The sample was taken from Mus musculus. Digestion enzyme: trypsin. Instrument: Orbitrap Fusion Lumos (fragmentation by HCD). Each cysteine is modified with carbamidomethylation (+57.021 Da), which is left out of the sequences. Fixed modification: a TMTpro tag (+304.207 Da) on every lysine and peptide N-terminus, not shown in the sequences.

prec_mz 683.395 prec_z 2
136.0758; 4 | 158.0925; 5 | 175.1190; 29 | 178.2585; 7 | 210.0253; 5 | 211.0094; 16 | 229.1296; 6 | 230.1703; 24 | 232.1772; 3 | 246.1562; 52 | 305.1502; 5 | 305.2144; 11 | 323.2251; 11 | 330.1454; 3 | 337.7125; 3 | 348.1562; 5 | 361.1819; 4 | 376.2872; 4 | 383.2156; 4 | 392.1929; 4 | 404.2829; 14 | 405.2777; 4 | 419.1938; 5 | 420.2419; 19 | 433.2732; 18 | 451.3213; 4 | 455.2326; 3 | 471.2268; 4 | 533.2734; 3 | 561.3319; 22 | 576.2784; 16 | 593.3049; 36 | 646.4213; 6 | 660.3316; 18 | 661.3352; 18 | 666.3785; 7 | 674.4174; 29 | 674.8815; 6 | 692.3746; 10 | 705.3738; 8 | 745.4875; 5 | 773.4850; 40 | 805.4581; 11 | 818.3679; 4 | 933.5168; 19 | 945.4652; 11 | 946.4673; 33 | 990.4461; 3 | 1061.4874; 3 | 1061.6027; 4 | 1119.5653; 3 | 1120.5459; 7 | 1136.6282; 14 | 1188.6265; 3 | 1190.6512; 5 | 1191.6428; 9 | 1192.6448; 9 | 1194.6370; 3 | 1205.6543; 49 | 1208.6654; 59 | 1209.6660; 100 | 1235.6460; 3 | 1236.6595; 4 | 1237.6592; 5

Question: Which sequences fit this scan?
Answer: QQLVPSYAR (99%)

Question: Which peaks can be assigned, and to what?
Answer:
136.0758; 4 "imm(Y)" | 158.0925; 5 "y1-NH3" | 175.1190; 29 "y1" | 178.2585; 7 "unknown" | 210.0253; 5 "unknown" | 211.0094; 16 "unknown" | 229.1296; 6 "y2-NH3" | 230.1703; 24 "unknown" | 232.1772; 3 "unknown" | 246.1562; 52 "y2" | 305.1502; 5 "unknown" | 305.2144; 11 "whole tag" | 323.2251; 11 "unknown" | 330.1454; 3 "PSY-H2O internal" | 337.7125; 3 "unknown" | 348.1562; 5 "PSY internal" | 361.1819; 4 "unknown" | 376.2872; 4 "unknown" | 383.2156; 4 "unknown" | 392.1929; 4 "y3-NH3" | 404.2829; 14 "unknown" | 405.2777; 4 "a1" | 419.1938; 5 "PSYA internal" | 420.2419; 19 "unknown" | 433.2732; 18 "b1" | 451.3213; 4 "unknown" | 455.2326; 3 "unknown" | 471.2268; 4 "unknown" | 533.2734; 3 "unknown" | 561.3319; 22 "b2" | 576.2784; 16 "y5-NH3" | 593.3049; 36 "y5" | 646.4213; 6 "a3" | 660.3316; 18 "unknown" | 661.3352; 18 "unknown" | 666.3785; 7 "unknown" | 674.4174; 29 "b3" | 674.8815; 6 "p-NH3^2" | 692.3746; 10 "y6" | 705.3738; 8 "unknown" | 745.4875; 5 "a4" | 773.4850; 40 "b4" | 805.4581; 11 "y7" | 818.3679; 4 "unknown" | 933.5168; 19 "y8" | 945.4652; 11 "unknown" | 946.4673; 33 "unknown" | 990.4461; 3 "unknown" | 1061.4874; 3 "unknown" | 1061.6027; 4 "unknown" | 1119.5653; 3 "unknown" | 1120.5459; 7 "unknown" | 1136.6282; 14 "unknown" | 1188.6265; 3 "unknown" | 1190.6512; 5 "unknown" | 1191.6428; 9 "unknown" | 1192.6448; 9 "unknown" | 1194.6370; 3 "unknown" | 1205.6543; 49 "unknown" | 1208.6654; 59 "unknown" | 1209.6660; 100 "unknown" | 1235.6460; 3 "unknown" | 1236.6595; 4 "unknown" | 1237.6592; 5 "unknown"

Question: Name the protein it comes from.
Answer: Complement factor B (Cfb, P04186), residues 728 to 736 (not unique: other genes encoding it, 1).